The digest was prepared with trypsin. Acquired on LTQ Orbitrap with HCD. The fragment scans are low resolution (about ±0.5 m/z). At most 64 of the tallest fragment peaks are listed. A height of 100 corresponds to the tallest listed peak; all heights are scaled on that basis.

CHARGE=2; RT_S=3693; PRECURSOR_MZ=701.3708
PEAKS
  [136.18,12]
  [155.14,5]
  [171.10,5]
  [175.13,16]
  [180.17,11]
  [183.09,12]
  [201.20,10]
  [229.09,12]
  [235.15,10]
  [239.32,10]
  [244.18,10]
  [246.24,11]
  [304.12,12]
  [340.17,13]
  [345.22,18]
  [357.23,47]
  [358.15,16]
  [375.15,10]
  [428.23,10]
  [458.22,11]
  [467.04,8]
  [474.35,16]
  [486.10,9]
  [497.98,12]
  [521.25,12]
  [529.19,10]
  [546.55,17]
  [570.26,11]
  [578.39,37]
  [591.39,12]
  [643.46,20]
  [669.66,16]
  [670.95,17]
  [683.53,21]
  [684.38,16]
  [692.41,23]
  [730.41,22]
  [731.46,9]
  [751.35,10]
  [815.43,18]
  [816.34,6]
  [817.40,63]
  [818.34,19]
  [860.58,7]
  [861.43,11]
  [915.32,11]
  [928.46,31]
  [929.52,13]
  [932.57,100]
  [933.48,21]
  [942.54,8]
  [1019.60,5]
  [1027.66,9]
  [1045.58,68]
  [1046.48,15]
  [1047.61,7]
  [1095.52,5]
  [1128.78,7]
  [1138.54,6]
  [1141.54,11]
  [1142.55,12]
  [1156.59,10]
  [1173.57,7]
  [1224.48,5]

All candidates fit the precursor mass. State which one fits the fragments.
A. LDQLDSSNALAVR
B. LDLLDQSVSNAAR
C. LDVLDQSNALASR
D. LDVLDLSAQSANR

Answer: A

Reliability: 99%
Marked peaks: 175.13 [y1] | 201.20 [a2] | 229.09 [b2] | 340.17 [b3-NH3] | 345.22 [y3] | 357.23 [b3] | 358.15 [b3 13C] | 467.04 [y9++] | 578.39 [y11-H2O++] | 643.46 [y6] | 692.41 [prec-H2O++] | 730.41 [y7] | 731.46 [y7 13C] | 817.40 [y8] | 818.34 [y8 13C] | 932.57 [y9] | 933.48 [y9 13C] | 1045.58 [y10] | 1046.48 [y10 13C] | 1156.59 [y11-NH3] | 1173.57 [y11]